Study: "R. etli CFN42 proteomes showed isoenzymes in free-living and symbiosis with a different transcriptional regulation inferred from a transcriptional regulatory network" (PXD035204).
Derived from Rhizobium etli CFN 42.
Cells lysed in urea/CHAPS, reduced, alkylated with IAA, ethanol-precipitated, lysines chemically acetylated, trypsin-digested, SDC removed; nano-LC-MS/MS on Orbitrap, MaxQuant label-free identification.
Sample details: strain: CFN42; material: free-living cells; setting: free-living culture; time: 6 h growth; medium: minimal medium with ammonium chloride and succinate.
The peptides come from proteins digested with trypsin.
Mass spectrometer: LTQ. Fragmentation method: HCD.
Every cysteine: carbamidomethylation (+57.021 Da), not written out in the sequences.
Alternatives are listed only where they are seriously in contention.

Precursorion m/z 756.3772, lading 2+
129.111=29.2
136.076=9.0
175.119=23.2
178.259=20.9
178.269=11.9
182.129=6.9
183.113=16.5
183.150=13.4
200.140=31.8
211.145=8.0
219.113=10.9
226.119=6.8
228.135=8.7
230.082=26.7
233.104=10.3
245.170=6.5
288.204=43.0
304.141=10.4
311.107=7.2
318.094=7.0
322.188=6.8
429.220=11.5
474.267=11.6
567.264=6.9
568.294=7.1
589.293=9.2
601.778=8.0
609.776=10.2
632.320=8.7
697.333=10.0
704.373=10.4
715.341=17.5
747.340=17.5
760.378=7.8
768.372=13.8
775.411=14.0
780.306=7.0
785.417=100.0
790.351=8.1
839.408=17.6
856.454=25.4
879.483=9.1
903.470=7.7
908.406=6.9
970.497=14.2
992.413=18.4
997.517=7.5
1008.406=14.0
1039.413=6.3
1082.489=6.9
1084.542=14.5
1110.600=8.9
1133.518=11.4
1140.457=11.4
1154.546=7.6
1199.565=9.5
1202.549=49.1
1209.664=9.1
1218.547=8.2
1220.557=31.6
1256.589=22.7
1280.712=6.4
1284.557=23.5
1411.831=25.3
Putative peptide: AALGDNNAPVDADIR
Probability: 99%
PTMs: none
Molecular formula: C62H102N20O24
Calculated mass: 1510.7376 Da
Explained intensity: 28%
Bond coverage: 10 of 14
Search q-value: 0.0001
Observed mass: 1510.740 Da
Stretches of unproven order: A1-L3, P9-V10, A12-D13
Labelled peaks:
m/z 785.42: y7
m/z 288.20: y2
m/z 856.45: y8
m/z 175.12: y1
m/z 1256.59: y12
m/z 1084.54: y10
m/z 970.50: y9
m/z 474.27: y4
m/z 1199.57: y11
m/z 589.29: y5
Probable second peptide in the scan: QVSDDQAAEM(ox)VFR, 2+, precursor 756.34. Ions: b2 228.14, y2 322.19, y4 568.29, y5 697.33, y6 768.37, y7 839.41, y9 1082.49, y11 1284.56